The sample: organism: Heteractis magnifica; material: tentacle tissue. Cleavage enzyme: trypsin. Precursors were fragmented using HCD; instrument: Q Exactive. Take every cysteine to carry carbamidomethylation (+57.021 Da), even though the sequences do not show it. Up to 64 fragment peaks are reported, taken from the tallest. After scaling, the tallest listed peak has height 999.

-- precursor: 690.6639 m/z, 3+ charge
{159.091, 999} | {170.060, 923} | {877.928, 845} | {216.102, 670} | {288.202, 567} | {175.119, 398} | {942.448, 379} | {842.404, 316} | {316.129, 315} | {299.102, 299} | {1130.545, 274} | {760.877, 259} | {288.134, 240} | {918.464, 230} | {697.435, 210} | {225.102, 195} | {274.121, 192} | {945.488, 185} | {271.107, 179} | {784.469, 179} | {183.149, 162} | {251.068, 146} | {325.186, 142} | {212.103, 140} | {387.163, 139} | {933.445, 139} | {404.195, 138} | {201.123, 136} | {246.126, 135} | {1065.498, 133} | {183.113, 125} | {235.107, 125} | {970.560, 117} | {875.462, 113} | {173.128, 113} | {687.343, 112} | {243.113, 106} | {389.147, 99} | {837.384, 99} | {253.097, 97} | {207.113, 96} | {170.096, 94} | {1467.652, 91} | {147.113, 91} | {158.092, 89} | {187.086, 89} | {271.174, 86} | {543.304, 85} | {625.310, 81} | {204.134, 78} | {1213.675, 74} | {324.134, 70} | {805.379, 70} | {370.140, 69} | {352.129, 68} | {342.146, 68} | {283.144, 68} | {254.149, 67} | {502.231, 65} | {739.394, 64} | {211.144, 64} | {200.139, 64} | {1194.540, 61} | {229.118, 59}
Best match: WEAYFSRPDIDSWELR (prob. 0.99)
PTMs: none; Chemical formula: C96H132N24O28; Calculated monoisotopic mass: 2068.9643 Da; Mass error: +2.7 ppm; Measured neutral mass: 2068.970 Da; Order taken from the database: S6-R7, P8-D9, D11-S12, W13-E14
Identified fragments: {"Imm-W": 159.091, "y14++": 877.928, "y2": 288.202, "y1": 175.119, "y15++": 942.448, "y13++": 842.404, "b2": 316.129, "y9": 1130.545, "y12++": 760.877, "a2": 288.134, "y7": 918.464, "b3": 387.163, "y15-H2O++": 933.445, "int. DI-CO": 201.123, "int. AY": 235.107, "y11++": 687.343, "int. DSW": 389.147, "int. AY-CO": 207.113, "b12": 1467.652, "y1-NH3": 158.092, "y2-NH3": 271.174, "y6": 805.379, "int. IDSW": 502.231, "int. DI": 229.118}